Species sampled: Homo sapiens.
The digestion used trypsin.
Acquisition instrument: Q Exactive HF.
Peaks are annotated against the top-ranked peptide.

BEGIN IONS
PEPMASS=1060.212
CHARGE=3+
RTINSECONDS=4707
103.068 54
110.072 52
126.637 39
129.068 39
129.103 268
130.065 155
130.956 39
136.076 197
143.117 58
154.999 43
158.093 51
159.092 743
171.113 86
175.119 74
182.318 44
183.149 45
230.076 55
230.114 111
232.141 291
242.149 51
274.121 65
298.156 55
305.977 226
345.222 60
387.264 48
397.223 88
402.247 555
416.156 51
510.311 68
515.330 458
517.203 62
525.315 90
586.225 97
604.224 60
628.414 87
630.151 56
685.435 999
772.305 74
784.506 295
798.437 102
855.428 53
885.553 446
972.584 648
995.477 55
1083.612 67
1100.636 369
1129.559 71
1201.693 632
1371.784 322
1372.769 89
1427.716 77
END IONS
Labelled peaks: 175.119 is y1; 232.141 is y2; 345.222 is y3; 402.247 is y4; 515.330 is y5; 628.414 is y6; 685.435 is y7; 784.506 is y8; 885.553 is y9; 972.584 is y10; 1100.636 is y11; 1201.693 is y12; 1371.784 is y14; 230.076 is b3; 416.156 is b4; 517.203 is b5; 1427.716 is b12; 158.093 is y1-NH3; 1083.612 is y11-NH3; 586.225 is b6-H2O; 772.305 is b7-H2O; 143.117 is internal GL-CO; 171.113 is internal GL; 230.114 is internal TQ; 274.121 is internal SW; 397.223 is internal PLW; 510.311 is internal PLWL; 525.315 is internal WKPL; 136.076 is imm. Y; 159.092 is imm. W
Call: N[+0.9840]GGWTSWKPLWLC[+57.0215]GYGLTQSTVGIIGLGR
Probability: 0.98
PTMs: deamidation on N1 and carbamidomethylation on C13
Chemical formula: C146H220N38O40S
Calculated mass: 3177.6070 Da
Backbone bonds with an ion: 17 of 28
Taxon: Homo sapiens
Residues the ladder does not order: N1-G3, S6-L12, C13-Y15, G16-L17